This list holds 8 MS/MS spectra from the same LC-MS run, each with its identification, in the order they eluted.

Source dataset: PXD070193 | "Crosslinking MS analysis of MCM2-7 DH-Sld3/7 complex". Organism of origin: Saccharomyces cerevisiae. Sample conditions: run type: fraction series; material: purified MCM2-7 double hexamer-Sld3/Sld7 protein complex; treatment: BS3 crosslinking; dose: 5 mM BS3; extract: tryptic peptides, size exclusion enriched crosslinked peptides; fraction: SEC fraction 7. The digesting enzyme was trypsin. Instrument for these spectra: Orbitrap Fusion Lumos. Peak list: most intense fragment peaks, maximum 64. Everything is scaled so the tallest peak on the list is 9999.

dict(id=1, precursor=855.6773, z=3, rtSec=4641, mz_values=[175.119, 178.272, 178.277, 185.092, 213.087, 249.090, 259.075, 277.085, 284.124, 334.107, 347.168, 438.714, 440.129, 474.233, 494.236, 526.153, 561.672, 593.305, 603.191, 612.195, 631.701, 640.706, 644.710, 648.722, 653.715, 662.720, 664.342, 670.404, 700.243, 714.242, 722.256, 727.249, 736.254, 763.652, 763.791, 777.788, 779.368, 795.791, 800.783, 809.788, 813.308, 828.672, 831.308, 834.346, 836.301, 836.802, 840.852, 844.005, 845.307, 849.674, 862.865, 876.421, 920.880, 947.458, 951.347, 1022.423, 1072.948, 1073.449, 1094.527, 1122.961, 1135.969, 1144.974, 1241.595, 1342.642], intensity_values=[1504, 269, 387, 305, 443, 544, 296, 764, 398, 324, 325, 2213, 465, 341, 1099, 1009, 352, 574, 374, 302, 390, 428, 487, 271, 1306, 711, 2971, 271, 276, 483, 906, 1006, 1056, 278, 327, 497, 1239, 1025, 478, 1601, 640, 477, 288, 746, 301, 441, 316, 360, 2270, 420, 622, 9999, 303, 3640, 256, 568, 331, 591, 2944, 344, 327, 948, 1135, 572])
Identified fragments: 175.119: y1, 347.168: y3, 494.236: y4, 593.305: y5, 664.342: y6, 779.368: y7, 876.421: y8, 438.714: y8 2+, 947.458: y9, 474.233: y9 2+, 1094.527: y10, 1241.595: y11, 1342.642: y12, 862.865: y16 2+, 1022.423: y19 2+, 1072.948: y20 2+, 1144.974: y22 2+, 763.652: y22 3+, 277.085: b2, 334.107: b3, 1135.969: y22-H2O 2+, 213.087: b2-CH4SO, 259.075: b2-H2O, 249.090: a2, 834.346: p-CH4SO 3+, 849.674: p-H2O 3+, 284.124: internal-APD, 1073.449: y20 2+ isotope
Candidate peptides:
1. M(+15.99)EGSTGFDGDATTFFAPDAVFGDR plus a calcium ion in place of two protons (+37.947 Da), site not determined: 90%
Protein's organism: Saccharomyces cerevisiae

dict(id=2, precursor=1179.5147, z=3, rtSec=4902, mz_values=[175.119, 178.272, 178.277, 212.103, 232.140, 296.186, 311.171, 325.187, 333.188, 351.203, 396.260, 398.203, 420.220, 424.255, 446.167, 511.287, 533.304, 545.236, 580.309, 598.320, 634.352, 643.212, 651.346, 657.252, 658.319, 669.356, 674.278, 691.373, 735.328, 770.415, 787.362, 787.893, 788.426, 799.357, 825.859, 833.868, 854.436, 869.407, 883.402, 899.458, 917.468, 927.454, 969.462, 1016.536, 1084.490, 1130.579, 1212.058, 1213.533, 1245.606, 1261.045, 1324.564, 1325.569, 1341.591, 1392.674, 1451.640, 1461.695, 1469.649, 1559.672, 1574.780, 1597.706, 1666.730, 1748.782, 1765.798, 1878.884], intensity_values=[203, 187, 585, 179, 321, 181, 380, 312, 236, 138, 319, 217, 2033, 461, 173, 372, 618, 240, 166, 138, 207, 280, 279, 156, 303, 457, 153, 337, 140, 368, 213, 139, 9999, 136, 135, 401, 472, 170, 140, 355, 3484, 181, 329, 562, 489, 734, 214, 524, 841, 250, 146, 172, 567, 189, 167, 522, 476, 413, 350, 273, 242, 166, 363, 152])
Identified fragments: 175.119: y1, 232.140: y2, 333.188: y3, 420.220: y4, 533.304: y5, 634.352: y6, 691.373: y7, 788.426: y8, 917.468: y9, 1016.536: y10, 1130.579: y11, 1245.606: y12, 1392.674: y13, 1559.672: y14, 325.187: b3, 424.255: b4, 511.287: b5, 598.320: b6, 669.356: b7, 854.436: b9, 969.462: b10, 1084.490: b11, 1213.533: b12, 1341.591: b13, 1469.649: b14, 1597.706: b15, 770.415: y8-H2O, 899.458: y9-H2O, 1461.695: y14-H3PO4, 1574.780: y15-H3PO4, 787.893: y15-H3PO4 2+, 580.309: b6-H2O, 651.346: b7-H2O, 1324.564: b13-NH3, 1451.640: b14-H2O, 1666.730: b16-H3PO4, 1765.798: b17-H3PO4, 1878.884: b18-H3PO4, 396.260: a4, 212.103: internal-PN, 311.171: internal-PNV, 398.203: internal-PNVS, 1325.569: b13-NH3 isotope
Candidate peptides:
1. LPNVSSAGQDDEQQQS(+79.97)VIS(+79.97)FDNVEPGTISTGR as its M+1 isotope: 98%
Protein's organism: Saccharomyces cerevisiae

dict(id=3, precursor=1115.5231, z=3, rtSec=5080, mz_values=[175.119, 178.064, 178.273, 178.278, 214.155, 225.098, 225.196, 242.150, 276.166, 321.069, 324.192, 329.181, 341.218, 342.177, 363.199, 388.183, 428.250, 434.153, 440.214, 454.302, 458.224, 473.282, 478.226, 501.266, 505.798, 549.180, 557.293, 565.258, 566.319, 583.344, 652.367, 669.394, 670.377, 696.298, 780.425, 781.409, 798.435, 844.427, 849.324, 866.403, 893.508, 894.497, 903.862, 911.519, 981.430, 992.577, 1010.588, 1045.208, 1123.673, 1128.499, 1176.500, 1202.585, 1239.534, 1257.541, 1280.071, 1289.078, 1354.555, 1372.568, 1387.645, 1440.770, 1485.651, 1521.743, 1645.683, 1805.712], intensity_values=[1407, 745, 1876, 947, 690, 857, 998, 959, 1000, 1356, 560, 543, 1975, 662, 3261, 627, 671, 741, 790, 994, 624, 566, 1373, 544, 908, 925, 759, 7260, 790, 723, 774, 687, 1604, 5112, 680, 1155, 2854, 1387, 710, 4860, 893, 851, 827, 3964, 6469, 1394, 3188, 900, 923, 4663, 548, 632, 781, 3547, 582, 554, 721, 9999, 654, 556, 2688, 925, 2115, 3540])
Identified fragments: 175.119: y1, 276.166: y2, 363.199: y3, 478.226: y4, 565.258: y5, 696.298: y6, 866.403: y7, 981.430: y8, 1128.499: y9, 1257.541: y10, 1372.568: y11, 1485.651: y12, 1645.683: y13, 1805.712: y14, 242.150: b2, 341.218: b3, 454.302: b4, 583.344: b5, 670.377: b6, 798.435: b8, 911.519: b9, 1010.588: b10, 1123.673: b11, 1239.534: y10-H2O, 1354.555: y11-H2O, 324.192: b3-NH3, 566.319: b5-NH3, 652.367: b6-H2O, 780.425: b8-H2O, 781.409: b8-NH3, 893.508: b9-H2O, 894.497: b9-NH3, 992.577: b10-H2O, 214.155: a2, 321.069: internal-C(+57.02)C(+57.02), 329.181: internal-SGAL, 434.153: internal-C(+57.02)C(+57.02)I, 549.180: internal-C(+57.02)C(+57.02)ID
Candidate peptides:
1. QLVLESGALVLSDGGVC(+57.02)C(+57.02)IDEFDK(+42.01)MSDSTR as its M+1 isotope: 99%
Protein's organism: Saccharomyces cerevisiae

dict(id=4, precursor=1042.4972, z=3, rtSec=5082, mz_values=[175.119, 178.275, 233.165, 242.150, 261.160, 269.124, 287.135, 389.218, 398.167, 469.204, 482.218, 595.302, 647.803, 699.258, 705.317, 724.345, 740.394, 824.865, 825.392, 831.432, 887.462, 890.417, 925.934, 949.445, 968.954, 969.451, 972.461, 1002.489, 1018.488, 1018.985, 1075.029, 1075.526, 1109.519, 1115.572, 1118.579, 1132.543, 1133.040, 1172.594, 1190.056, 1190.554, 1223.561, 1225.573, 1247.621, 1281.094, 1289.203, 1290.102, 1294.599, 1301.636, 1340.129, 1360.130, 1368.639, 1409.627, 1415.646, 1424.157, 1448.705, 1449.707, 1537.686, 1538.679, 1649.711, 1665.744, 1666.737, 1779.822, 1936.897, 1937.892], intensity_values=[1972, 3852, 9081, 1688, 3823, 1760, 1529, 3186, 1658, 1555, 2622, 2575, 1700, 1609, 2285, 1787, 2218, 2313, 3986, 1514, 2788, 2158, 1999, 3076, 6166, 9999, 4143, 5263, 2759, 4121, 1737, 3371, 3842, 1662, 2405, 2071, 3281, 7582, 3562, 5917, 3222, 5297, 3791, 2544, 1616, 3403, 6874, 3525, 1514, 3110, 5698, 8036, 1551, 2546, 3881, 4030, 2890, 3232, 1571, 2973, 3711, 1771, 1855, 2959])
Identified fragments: 175.119: y1, 482.218: y3, 595.302: y4, 724.345: y5, 825.392: y6, 972.461: y7, 1109.519: y8, 1223.561: y9, 1294.599: y10, 647.803: y10 2+, 1409.627: y11, 705.317: y11 2+, 1537.686: y12, 1665.744: y13, 1936.897: y16, 968.954: y16 2+, 1018.488: y17 2+, 1075.029: y18 2+, 1132.543: y19 2+, 1190.056: y20 2+, 1225.573: y21 2+, 1340.129: y23 2+, 1368.639: y24 2+, 261.160: b2, 389.218: b3, 824.865: y13-NH3 2+, 1281.094: y22-NH3 2+, 1360.130: y24-NH3 2+, 1424.157: y25-NH3 2+, 233.165: a2, 242.150: internal-LQ, 269.124: internal-QGT-H2O, 287.135: internal-QGT, 969.451: y16 2+ isotope, 1018.985: y17 2+ isotope, 1075.526: y18 2+ isotope, 1133.040: y19 2+ isotope, 1190.554: y20 2+ isotope, 1538.679: y12 isotope, 1666.737: y13 isotope, 1937.892: y16 isotope
Candidate peptides:
1. FLQGTQADDLVSAIQQN(+0.98)ANHFTELFC(+57.02)R as its M+1 isotope: 90%
Protein's organism: Saccharomyces cerevisiae

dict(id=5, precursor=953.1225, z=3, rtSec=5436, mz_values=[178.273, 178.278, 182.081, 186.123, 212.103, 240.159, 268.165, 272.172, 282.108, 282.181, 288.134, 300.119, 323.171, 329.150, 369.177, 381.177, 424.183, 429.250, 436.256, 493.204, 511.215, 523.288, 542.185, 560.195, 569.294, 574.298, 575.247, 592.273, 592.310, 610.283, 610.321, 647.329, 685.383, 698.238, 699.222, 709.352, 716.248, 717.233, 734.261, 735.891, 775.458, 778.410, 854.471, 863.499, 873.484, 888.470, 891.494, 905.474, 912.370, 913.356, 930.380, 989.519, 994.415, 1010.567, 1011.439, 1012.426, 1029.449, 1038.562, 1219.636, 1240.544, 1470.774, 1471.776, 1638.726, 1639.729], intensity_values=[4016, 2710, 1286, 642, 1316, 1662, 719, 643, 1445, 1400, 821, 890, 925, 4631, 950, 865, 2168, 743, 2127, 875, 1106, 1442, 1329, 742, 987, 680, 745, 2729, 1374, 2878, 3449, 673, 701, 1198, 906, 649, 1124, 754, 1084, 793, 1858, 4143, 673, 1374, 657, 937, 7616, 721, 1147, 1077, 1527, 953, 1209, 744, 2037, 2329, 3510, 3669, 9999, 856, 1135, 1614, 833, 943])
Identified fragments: 182.081: y1, 329.150: y2, 610.321: y5, 1219.636: y11, 560.195: b5, 734.261: b7, 930.380: b9, 1029.449: b10, 1240.544: b12, 1638.726: b16, 542.185: b5-H2O, 716.248: b7-H2O, 717.233: b7-NH3, 912.370: b9-H2O, 913.356: b9-NH3, 1011.439: b10-H2O, 1012.426: b10-NH3, 282.108: internal-PDS-H2O, 282.181: internal-PAL, 300.119: internal-PDS, 323.171: internal-PPQ, 424.183: internal-PNPD, 429.250: internal-PALF, 436.256: internal-PPQL, 511.215: internal-PNPDS, 523.288: internal-PPQLS, 610.283: internal-PNPDSV, 1639.729: b16 isotope
Candidate peptides:
1. EDNNSSSPVVPNPDSVPPQLSSPALFY: 90%
Precursor error: +0.1 ppm
Protein's organism: Saccharomyces cerevisiae

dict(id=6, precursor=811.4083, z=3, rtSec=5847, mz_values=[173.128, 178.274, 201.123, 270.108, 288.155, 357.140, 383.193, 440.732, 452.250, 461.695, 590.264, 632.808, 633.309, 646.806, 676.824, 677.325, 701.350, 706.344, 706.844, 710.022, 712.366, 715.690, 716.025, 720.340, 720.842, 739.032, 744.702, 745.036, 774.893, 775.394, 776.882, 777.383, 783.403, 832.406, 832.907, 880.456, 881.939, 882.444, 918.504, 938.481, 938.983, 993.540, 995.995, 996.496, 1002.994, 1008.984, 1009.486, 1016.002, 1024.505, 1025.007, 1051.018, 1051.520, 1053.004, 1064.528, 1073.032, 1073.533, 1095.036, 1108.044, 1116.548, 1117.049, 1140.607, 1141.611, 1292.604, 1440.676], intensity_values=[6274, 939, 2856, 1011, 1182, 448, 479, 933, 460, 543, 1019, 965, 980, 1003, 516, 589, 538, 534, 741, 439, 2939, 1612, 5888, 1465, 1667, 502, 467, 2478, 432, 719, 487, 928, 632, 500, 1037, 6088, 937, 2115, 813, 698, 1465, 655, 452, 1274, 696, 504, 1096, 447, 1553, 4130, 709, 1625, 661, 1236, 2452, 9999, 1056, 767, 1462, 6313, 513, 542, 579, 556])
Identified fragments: 452.250: y4, 712.366: y6, 783.403: y7, 880.456: y8, 440.732: y8 2+, 993.540: y9, 1140.607: y10, 832.406: y15 2+, 881.939: y16 2+, 938.481: y17 2+, 995.995: y18 2+, 1024.505: y19 2+, 1073.032: y20 2+, 715.690: y20 3+, 1116.548: y21 2+, 744.702: y21 3+, 201.123: b2, 288.155: b3, 1292.604: b13, 1016.002: y19-NH3 2+, 1064.528: y20-NH3 2+, 1108.044: y21-NH3 2+, 173.128: a2, 270.108: internal-PGD, 357.140: internal-SPGD, 383.193: internal-PGDI, 938.983: y17 2+ isotope, 1141.611: y10 isotope
Candidate peptides:
1. SLSPGDIVDVTGIFLPAPYTGFK and a calcium ion in place of two protons (+37.947 Da), position not fixed by the fragments: 90%
Protein's organism: Saccharomyces cerevisiae

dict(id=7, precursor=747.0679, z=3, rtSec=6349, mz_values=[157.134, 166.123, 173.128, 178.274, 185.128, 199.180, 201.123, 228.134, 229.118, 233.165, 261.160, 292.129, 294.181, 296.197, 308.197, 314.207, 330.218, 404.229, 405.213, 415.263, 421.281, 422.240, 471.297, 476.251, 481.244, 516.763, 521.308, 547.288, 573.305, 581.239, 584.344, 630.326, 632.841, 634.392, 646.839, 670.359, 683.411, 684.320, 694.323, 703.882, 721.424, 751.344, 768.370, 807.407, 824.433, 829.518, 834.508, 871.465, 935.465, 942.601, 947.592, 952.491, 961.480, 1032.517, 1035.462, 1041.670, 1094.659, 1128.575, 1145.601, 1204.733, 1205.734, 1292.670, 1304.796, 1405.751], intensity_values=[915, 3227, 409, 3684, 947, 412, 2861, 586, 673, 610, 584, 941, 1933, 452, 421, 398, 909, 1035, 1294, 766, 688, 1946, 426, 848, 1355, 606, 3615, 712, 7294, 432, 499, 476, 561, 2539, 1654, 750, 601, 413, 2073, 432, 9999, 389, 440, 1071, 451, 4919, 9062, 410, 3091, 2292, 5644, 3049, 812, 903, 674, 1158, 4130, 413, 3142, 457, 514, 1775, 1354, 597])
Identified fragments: 294.181: y2, 422.240: y3, 521.308: y4, 261.160: y4 2+, 634.392: y5, 721.424: y6, 834.508: y7, 947.592: y8, 1094.659: y9, 185.128: b2, 404.229: y3-H2O, 405.213: y3-NH3, 1205.734: y10-NH3, 157.134: a2, 173.128: internal-LS-CO, 201.123: internal-LS, 228.134: internal-VQ, 296.197: internal-LLS-H2O, 314.207: internal-LLS
Candidate peptides:
1. IAY(+79.97)QAM(+15.99)LQKFLLSIVQFK as its M+2 isotope: 99%
Protein's organism: Saccharomyces cerevisiae

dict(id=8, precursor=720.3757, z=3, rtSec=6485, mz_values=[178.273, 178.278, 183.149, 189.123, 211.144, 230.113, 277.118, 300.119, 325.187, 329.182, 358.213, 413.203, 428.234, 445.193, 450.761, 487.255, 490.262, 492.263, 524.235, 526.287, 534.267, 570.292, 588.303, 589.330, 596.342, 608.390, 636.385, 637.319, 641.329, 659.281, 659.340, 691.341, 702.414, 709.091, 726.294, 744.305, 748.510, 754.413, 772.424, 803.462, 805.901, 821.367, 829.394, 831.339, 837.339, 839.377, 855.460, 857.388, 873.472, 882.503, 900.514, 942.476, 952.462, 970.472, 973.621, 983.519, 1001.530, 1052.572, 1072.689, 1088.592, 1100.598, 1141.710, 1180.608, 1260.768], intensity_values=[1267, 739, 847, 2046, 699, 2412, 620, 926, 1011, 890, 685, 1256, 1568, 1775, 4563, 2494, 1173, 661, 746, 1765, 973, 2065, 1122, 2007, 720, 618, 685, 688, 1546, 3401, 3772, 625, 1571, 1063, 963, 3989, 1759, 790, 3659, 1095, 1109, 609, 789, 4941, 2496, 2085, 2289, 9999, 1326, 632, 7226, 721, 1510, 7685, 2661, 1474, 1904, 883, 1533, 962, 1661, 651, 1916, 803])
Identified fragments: 189.123: y2, 445.193: b4, 744.305: b7, 857.388: b8, 970.472: b9, 1180.608: b11, 524.235: b5-H2O, 726.294: b7-H2O, 839.377: b8-H2O, 952.462: b9-H2O, 829.394: a8, 942.476: a9, 300.119: internal-PSD, 329.182: internal-TQV, 358.213: internal-PLF, 413.203: internal-PSDI, 487.255: internal-PLFE, 526.287: internal-PSDII, 588.303: internal-PLFET, 659.340: internal-PLFETA
Candidate peptides:
1. LSDEPSDIIPLFETAITQVA: 90%
Precursor error: +0.3 ppm
Protein's organism: Saccharomyces cerevisiae